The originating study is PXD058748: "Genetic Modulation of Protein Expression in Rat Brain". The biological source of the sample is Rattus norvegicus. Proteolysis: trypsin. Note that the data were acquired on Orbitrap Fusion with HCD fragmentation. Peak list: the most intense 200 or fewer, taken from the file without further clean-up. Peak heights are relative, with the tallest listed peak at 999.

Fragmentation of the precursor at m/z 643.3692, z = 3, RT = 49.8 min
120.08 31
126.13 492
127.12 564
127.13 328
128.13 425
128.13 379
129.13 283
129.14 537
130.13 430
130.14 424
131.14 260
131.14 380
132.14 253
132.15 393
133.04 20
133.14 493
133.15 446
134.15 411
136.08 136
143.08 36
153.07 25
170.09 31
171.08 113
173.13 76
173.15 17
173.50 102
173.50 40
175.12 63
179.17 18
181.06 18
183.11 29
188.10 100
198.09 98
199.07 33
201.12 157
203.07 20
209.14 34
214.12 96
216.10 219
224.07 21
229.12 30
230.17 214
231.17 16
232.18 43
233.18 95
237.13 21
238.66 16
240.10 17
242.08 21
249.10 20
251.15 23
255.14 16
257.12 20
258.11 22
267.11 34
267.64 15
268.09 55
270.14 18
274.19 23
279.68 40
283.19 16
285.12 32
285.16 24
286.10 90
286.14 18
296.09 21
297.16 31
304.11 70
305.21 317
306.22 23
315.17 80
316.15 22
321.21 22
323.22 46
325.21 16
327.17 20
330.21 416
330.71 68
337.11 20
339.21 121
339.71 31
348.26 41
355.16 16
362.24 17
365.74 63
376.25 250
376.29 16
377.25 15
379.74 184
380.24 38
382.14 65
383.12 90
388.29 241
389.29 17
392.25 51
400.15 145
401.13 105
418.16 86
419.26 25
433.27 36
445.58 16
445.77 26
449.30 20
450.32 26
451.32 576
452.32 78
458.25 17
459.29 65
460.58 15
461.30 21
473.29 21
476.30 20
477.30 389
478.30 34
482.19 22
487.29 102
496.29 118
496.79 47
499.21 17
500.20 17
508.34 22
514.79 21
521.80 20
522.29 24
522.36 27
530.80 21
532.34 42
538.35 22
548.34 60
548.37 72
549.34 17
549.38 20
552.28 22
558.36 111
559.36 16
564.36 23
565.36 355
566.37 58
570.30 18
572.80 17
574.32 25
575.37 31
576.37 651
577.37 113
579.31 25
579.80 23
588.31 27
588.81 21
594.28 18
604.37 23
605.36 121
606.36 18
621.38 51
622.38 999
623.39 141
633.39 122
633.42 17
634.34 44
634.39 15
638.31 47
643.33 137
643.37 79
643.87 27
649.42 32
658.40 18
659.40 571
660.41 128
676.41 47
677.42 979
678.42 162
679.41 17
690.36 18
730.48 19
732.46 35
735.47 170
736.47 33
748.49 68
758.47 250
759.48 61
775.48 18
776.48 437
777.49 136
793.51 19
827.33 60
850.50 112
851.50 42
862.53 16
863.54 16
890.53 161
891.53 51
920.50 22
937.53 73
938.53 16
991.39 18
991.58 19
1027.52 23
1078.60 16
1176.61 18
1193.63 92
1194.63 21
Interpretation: [TMTpro]-ATVTVNTSDLGNK[TMTpro] (prob. 99%)
PTMs: a TMTpro tag on the N-terminus and a TMTpro tag on K13; Theoretical neutral mass: 1927.0872 Da; Mass error: -0.7 ppm; Share of listed intensity explained: 76%; Bonds covered: 12 of 12; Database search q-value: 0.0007; From protein: Inositol 1,4,5-trisphosphate-gated calcium channel ITPR1 (Itpr1, P29994); Position in protein: 1873-1885; Observed mass: 1927.086 Da; Order taken from the database: none
Matched peaks:
mz,ion
451.32,y1
565.36,y2
283.19,y2²⁺
622.38,y3
735.47,y4
850.50,y5
937.53,y6
376.25,b1
477.30,b2
576.37,b3
677.42,b4
776.48,b5
890.53,b6
991.58,b7
1078.60,b8
1193.63,b9
548.34,y2-NH3
604.37,y3-H2O
605.36,y3-NH3
920.50,y6-NH3
459.29,b2-H2O
558.36,b3-H2O
659.40,b4-H2O
758.47,b5-H2O
1176.61,b9-NH3
348.26,a1
449.30,a2
548.37,a3
649.42,a4
748.49,a5
862.53,a6
643.37,p³⁺
173.13,internal TV-CO
183.11,internal TV-H2O
188.10,internal NT-CO
198.09,internal NT-H2O
201.12,internal TV
203.07,internal SD
214.12,internal VN
216.10,internal NT
229.12,internal DL
285.16,internal LGN
286.10,internal TSD-H2O
286.14,internal DLG
297.16,internal TVN-H2O
304.11,internal TSD
315.17,internal TVN
316.15,internal SDL
418.16,internal NTSD
305.21,tag ion
126.13,reporter
127.12,reporter
127.13,reporter
128.13,reporter
128.13,reporter
129.13,reporter
129.14,reporter
130.13,reporter
130.14,reporter
131.14,reporter
131.14,reporter
132.14,reporter
132.15,reporter
133.14,reporter
133.15,reporter
134.15,reporter
306.22,tag ion+i
377.25,b1+i
452.32,y1+i
478.30,b2+i
549.34,y2-NH3+i
549.38,a3+i
559.36,b3-H2O+i
566.37,y2+i
577.37,b3+i
606.36,y3-NH3+i
623.39,y3+i
660.41,b4-H2O+i
678.42,b4+i
736.47,y4+i
759.48,b5-H2O+i
777.49,b5+i
851.50,y5+i
863.54,a6+i
891.53,b6+i
938.53,y6+i
1194.63,b9+i